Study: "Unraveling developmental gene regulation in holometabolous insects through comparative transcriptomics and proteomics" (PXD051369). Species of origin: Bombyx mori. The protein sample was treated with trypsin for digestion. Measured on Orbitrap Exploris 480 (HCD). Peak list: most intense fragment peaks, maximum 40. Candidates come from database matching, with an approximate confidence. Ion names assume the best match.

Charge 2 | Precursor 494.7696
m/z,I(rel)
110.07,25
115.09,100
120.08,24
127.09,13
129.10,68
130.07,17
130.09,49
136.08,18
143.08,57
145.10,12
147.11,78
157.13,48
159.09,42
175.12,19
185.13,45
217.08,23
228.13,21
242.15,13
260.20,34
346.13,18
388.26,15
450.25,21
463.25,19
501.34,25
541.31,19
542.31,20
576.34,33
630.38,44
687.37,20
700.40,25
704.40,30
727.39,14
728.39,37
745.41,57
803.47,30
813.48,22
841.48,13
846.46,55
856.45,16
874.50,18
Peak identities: 115.09 (a2); 147.11 (y1); 129.10 (y1-H2O); 745.41 (y6); 143.08 (b2); 846.46 (y7); 130.09 (y1-NH3); 630.38 (y5); 260.20 (y2); 501.34 (y4); 217.08 (int(TD)); 450.25 (y8-H2O^2); 346.13 (int(TDE)); 388.26 (y3); 727.39 (y6-H2O); 242.15 (int(LQ))
Peptide: AATDELQLK
P(correct): 0.99
Mods: none; Chemical formula: C42H73N11O16; Monoisotopic mass: 987.5237 Da; Mass error: +1.0 ppm; Bonds covered: 7 of 8; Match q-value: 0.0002